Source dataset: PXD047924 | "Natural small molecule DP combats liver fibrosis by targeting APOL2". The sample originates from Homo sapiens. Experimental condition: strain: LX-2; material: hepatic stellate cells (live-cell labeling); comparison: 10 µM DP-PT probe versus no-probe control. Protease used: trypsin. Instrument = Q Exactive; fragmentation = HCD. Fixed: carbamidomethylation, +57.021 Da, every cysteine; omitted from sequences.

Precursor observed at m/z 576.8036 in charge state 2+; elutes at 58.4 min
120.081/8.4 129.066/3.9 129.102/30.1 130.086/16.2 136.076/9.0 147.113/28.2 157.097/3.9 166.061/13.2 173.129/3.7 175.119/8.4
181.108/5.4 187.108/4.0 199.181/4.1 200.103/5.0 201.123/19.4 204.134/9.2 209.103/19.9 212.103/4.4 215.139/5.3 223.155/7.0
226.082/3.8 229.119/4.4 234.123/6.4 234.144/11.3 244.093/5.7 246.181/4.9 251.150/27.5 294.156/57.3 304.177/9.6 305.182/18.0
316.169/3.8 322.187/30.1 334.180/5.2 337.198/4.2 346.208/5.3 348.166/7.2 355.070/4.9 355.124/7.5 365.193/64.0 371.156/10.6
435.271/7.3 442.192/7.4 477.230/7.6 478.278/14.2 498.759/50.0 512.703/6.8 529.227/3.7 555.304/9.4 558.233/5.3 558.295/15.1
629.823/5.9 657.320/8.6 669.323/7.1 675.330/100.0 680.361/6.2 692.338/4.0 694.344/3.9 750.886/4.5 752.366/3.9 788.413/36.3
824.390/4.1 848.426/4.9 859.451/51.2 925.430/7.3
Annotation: y1 = 147.113, y2 = 234.144, y3 = 305.182, y5 = 477.230, y7 = 675.330, y8 = 788.413, y9 = 859.451, y10++ = 498.759, b1 = 157.097, b2 = 294.156, b3 = 365.193, b4 = 478.278, b8 = 848.426, y1-NH3 = 130.086, y7-H2O = 657.320, a1 = 129.102, a3 = 337.198, int HA-CO = 181.108, int HA = 209.103, int GDA = 244.093, int HAL = 322.187, int PTGD = 371.156, int PTGDA = 442.192, int PTGDAS = 529.227
Proposed peptide: [Carbamyl]-IHALPTGDASK, probability 0.90
PTMs: carbamylation on the N-terminus | Chemical formula: C49H81N15O17 | Matched intensity: 67% | Bond coverage: 8 of 10 | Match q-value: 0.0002 | Source protein: Filamin-C (FLNC, Q14315) | Observed mass: 1151.593 Da